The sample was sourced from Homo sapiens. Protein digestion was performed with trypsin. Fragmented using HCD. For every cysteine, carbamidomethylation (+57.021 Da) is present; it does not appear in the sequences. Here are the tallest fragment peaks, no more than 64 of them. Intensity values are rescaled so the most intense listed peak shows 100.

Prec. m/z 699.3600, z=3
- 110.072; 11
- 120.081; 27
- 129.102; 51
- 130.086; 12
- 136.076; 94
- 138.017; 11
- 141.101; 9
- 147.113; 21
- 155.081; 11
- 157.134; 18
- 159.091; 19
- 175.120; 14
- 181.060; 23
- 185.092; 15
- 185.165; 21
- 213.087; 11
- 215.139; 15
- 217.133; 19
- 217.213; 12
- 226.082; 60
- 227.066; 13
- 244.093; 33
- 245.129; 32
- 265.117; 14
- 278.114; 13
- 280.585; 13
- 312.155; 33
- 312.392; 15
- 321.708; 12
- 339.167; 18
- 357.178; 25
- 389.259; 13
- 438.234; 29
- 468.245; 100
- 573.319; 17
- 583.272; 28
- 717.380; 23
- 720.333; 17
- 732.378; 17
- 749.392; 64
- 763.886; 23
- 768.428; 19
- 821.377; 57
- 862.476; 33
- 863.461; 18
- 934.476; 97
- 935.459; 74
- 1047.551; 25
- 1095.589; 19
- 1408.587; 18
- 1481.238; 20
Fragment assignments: 147.113: y(1); 468.245: y(4); 583.272: y(5); 720.333: y(6); 821.377: y(7); 1047.551: y(9); 763.886: y(13)(2+); 244.093: b(2); 357.178: b(3); 934.476: b(8); 129.102: y(1)-H2O; 130.086: y(1)-NH3; 226.082: b(2)-H2O; 227.066: b(2)-NH3; 339.167: b(3)-H2O; 438.234: b(4)-H2O; 215.139: int(LT); 265.117: int(TY); 278.114: int(YN); 110.072: H immonium; 136.076: Y immonium
Possible sequences:
1. QDIVLTTYNILTHDYGTK selected as M+1 - 0.90
Chemical formula: C94H147N23O31; Theoretical neutral mass: 2094.0633 Da; Share of listed intensity explained: 54%